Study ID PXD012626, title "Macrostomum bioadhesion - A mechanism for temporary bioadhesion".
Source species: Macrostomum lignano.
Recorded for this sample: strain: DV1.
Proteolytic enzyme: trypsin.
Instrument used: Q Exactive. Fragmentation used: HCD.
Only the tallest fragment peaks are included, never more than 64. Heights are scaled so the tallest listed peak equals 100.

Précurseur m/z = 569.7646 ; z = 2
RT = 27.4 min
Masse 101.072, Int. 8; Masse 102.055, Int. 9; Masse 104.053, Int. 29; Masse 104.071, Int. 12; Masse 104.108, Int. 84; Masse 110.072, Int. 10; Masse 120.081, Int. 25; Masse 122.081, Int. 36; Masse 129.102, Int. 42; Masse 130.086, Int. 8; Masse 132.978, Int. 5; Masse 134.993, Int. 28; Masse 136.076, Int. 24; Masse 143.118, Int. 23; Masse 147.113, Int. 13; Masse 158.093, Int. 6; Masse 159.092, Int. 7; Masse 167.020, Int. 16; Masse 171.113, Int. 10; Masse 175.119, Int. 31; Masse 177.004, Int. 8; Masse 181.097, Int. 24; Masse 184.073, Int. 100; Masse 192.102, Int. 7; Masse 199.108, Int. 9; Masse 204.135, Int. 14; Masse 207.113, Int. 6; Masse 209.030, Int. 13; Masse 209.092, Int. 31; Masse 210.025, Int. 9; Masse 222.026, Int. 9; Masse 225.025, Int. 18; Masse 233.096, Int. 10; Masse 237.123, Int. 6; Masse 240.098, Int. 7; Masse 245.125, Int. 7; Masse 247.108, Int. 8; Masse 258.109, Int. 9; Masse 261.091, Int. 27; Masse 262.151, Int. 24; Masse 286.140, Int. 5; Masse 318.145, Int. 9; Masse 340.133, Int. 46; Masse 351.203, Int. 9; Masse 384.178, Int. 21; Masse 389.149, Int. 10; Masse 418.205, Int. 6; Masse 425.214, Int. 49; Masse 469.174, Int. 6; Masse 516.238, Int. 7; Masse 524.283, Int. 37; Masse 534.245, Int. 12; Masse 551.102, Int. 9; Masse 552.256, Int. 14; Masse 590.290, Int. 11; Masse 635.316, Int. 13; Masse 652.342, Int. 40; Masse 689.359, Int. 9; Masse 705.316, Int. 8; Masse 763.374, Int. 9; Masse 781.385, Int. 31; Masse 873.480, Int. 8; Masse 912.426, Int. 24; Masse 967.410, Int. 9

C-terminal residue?
The residue is arginine (R).

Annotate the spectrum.
101.072 (imm. Q), 102.055 (a1), 104.053 (imm. M), 136.076 (imm. Y), 158.093 (y1-NH3), 175.119 (y1), 199.108 (a2), 209.092 (b2-H2O), 245.125 (y2-NH3), 262.151 (y2), 340.133 (b3-H2O), 389.149 (internal-MEQ), 425.214 (y3), 469.174 (b4-H2O), 524.283 (y4), 635.316 (y5-NH3), 652.342 (y5), 763.374 (y6-H2O), 781.385 (y6), 912.426 (y7)

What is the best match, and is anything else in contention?
EPMEQVYSR 99%

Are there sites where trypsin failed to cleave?
Zero.

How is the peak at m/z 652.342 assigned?
The annotation at m/z 652.342 is y5, which stands for the last 5 residues (QVYSR), charge 1+.

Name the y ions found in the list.
y1, y2, y3, y4, y5, y6 and y7.